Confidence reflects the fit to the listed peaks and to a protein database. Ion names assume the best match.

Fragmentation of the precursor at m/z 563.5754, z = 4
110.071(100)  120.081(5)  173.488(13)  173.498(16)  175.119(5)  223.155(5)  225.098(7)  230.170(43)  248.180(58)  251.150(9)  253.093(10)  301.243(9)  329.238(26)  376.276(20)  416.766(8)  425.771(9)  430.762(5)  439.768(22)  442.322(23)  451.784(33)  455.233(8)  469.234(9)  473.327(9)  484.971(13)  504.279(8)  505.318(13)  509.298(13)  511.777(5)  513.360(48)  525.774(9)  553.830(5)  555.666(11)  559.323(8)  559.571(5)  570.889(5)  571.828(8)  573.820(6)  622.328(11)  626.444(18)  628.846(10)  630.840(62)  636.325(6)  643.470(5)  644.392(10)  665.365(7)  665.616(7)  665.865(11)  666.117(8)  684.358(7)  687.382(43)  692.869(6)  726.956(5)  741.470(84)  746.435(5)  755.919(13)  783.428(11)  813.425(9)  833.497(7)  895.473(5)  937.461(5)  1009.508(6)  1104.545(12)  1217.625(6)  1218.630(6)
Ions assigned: 376.276 y1 | 505.318 y2 | 451.784 y5^2 | 509.298 y6^2 | 573.820 y7^2 | 630.840 y8^2 | 687.382 y9^2 | 755.919 y10^2 | 504.279 y10^3 | 813.425 y11^2 | 329.238 b1 | 442.322 b2 | 513.360 b3 | 626.444 b4 | 741.470 b5 | 439.768 b6^2 | 644.392 y3-NH3 | 622.328 y8-NH3^2 | 430.762 b6-H2O^2 | 301.243 a1 | 559.323 precursor-NH3^4 | 223.155 int(HL-CO) | 225.098 int(DH-CO) | 251.150 int(HL) | 253.093 int(DH) | 110.071 immonium H | 230.170 intact tag | 559.571 precursor-NH3^4 M+1
Plausible peptides: {"[TMT6plex]-VLAIDHLNEDQLREK[TMT6plex]": "very strong, 99%"}
PTMs: a TMT 6/10/11-plex tag on the N-terminus and a TMT 6/10/11-plex tag on K15
Formula: C93[13C]8H169N25[15N]2O30
Precursor error: -0.6 ppm
Protein: Troponin T, cardiac muscle (Tnnt2, H8WGD3)
Position in protein: 227-241
Taxon: Sus scrofa

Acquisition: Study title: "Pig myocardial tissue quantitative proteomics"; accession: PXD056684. organism=Sus scrofa domesticus. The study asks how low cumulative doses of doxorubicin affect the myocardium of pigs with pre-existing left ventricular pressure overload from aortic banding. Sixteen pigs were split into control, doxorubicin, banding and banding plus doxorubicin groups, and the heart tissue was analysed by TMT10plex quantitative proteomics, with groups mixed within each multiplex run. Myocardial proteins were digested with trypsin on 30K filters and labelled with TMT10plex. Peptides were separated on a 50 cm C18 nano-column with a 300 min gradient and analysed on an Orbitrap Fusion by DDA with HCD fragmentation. Recorded for this sample: strain: Large White; material: myocardial tissue. Digestion was done with trypsin. Which instrument and fragmentation? Orbitrap Fusion and HCD.